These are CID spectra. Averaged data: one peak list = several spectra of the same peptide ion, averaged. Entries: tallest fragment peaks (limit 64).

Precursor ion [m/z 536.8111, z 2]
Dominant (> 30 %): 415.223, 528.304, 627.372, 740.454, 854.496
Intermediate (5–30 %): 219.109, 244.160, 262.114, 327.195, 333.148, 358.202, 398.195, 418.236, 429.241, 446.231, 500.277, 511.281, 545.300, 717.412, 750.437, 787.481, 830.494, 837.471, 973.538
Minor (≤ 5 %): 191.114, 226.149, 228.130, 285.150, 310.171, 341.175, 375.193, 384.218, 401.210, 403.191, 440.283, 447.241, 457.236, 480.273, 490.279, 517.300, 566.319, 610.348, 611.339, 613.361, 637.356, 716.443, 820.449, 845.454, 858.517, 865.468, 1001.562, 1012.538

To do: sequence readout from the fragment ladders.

At charge 2+, a precursor m/z of 536.8111 gives a neutral mass of 1071.608 Da.

Beginning at water plus a proton (19.018), read the y ions from the C-terminus:
y2 244.160: +225.142 = a mass that would fit K + P
y3 358.202: +114.042 = N
y4 415.223: +57.021 = G
y5 528.304: +113.081 = L/I
y6 627.372: +99.068 = V
y7 740.454: +113.082 = L/I
y8 854.496: +114.042 = N
y9 1001.562: +147.066 = F
MH+ - last y ion: 71.05 = A

b fragments, read from the N-terminus, starting with one proton (1.007):
b2 219.109: +218.102 = a mass that would fit A + F
b3 333.148: +114.039 = N
b4 446.231: +113.083 = L/I
b5 545.300: +99.069 = V

These singly charged ions give only part of the sequence: AFNLVLGN[225.142]. L stands for leucine or isoleucine, which have the same mass.

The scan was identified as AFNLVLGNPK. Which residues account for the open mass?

225.142 Da is PK, whose residues add up to 225.148.
Peptide mass: 1071.608 Da (calculated).

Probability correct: 99%
Ion assignments: a2 191.114, b2 219.109, y2-18 226.149, internal NL 228.130, y2 244.160, internal FN 262.114, internal LGN 285.150, internal NLV 327.195, b3 333.148, y3-17 341.175, y3 358.202, internal FNL 375.193, internal VLGN 384.218, y4-17 398.195, y4 415.223, a4 418.236, internal NLVL 440.283, b4 446.231, b4 isotope 447.241, y5-17 511.281, a5 517.300, y5 528.304, b5 545.300, y6-17 610.348, y6 627.372, y7 740.454, y8-17 837.471, y8 854.496, y9 1001.562